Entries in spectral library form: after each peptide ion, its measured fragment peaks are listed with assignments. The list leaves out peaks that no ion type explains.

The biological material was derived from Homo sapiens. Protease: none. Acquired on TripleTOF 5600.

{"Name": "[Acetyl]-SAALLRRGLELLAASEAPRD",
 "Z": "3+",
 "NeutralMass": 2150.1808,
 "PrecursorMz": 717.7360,
 "m_z": [272.119, 370.176, 385.211, 458.235, 668.406, 674.318, 745.323, 816.382, 847.487, 850.509, 929.471, 963.591, 1042.549, 1091.634, 1092.641, 1109.632, 1205.716, 1389.843, 1564.933, 1764.989],
 "height": [34, 76, 37, 63, 27, 82, 28, 100, 94, 36, 89, 90, 54, 31, 78, 79, 82, 26, 27, 28],
 "assignment": ["b3", "y3-NH3", "b4", "y4", "b12++", "y6", "y7", "y8", "b16++", "b8-NH3", "y9", "b9-NH3", "y10", "b10-H2O", "b10-NH3", "b10", "b11-NH3", "b13-NH3", "b15", "b17"]}
Confidence: near certain